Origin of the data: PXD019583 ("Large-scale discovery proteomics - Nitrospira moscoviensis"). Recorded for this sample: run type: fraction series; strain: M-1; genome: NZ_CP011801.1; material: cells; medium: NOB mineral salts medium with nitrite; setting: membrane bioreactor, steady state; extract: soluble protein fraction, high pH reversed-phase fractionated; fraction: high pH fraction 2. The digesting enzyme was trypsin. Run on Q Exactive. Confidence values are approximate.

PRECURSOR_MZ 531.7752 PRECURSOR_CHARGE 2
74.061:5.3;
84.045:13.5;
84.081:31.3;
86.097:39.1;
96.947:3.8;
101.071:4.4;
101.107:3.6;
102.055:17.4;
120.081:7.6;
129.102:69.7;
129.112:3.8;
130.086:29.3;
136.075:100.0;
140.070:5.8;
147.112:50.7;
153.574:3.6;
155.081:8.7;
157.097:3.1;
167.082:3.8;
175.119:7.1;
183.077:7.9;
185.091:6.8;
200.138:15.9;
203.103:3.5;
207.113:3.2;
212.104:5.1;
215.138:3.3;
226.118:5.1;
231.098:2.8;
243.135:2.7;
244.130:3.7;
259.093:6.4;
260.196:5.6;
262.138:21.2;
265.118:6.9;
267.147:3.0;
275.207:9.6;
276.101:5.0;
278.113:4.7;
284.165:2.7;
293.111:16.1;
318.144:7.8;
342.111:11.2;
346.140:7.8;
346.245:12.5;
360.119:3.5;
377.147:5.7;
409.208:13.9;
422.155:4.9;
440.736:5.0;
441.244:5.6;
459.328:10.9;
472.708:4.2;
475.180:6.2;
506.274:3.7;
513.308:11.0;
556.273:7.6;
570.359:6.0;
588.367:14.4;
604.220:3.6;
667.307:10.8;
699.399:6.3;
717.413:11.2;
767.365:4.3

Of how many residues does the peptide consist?
The peptide is 9 residues long.

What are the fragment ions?
y1 +K: 147.112
y2 +K: 275.207
y3 +A: 346.245
y4 +I: 459.328
y5 +E: 588.367
y6 +E: 717.413
y7^2 +Y: 440.736
b2 +[Gln->pyro-Glu]-QA: 183.077
b3 +Y: 346.140
b4 +E: 475.180
b5 +E: 604.220
y1-18: 129.102
y1-17: 130.086
y5-18: 570.359
y6-18: 699.399
a1: 84.045
a2: 155.081
a3: 318.144
int. AK: 200.138
int. EI-28: 215.138
int. EE-28: 231.098
int. EI: 243.135
int. EE: 259.093
int. YE-28: 265.118
int. YE: 293.111
int. YEE: 422.155
K-17 immonium: 84.081
L/I immonium: 86.097
Q immonium: 101.071
K immonium: 101.107
E immonium: 102.055
Y immonium: 136.075

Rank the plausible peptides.
[Gln->pyro-Glu]-QAYEEIAKK [0.99]

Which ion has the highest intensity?
The peak at m/z 136.075 is the ion Y immonium, which here means the immonium ion of tyrosine.

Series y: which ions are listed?
y1, y2, y3, y4, y5, y6 and y7.

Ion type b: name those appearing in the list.
b2, b3, b4 and b5.

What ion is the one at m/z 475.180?
The peak at m/z 475.180 comes from b4, that is, the first 4 residues (QAYE), charge 1+.